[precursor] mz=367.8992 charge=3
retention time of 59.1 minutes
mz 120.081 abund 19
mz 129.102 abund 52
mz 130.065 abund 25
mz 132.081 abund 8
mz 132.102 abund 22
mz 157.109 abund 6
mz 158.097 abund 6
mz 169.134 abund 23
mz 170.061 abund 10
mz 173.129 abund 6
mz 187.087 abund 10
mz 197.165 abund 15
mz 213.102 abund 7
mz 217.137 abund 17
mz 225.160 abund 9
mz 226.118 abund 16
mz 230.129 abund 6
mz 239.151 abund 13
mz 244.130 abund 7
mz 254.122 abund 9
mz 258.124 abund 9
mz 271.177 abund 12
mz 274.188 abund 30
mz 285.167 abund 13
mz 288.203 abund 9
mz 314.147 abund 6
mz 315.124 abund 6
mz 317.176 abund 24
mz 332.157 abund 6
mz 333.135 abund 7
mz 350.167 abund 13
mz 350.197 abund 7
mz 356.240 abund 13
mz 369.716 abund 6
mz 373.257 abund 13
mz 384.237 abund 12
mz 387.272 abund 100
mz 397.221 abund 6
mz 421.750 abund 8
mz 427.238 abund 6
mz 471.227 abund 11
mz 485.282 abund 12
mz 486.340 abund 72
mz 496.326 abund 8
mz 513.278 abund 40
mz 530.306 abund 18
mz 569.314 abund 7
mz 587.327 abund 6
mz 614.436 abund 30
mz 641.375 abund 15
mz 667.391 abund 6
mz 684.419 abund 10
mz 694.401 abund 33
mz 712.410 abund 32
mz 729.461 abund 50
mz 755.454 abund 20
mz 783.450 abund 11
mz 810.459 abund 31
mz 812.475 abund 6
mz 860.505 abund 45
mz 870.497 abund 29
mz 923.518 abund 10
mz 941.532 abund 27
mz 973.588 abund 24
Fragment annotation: y1 (132.102); b2-NH3 (225.160); y2-NH3 (271.177); y2 (288.203); y3 (387.272); y7-H2O^2+ (421.750); b4-NH3 (471.227); y4 (486.340); y5 (614.436); y6 (729.461); y7 (860.505); y8 (973.588)
Leading candidate: KLMDKVVRL, 99%
Mods: none | Molecular formula: C49H92N14O12S | Calculated monoisotopic mass: 1100.6740 Da | Error: +1.6 ppm | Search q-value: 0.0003 | Neutral mass: 1100.676 Da | Residues the ladder does not order: none

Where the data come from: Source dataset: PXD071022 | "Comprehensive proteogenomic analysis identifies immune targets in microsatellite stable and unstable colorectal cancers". Source species: Homo sapiens. Recorded for this sample: material: primary tumor tissue (rectum); clinical group: rectum adenocarcinoma; extract: HLA class I peptides (W6/32 immunoprecipitation). Enzyme field: none; sample not digested. Spectra from Orbitrap Ascend.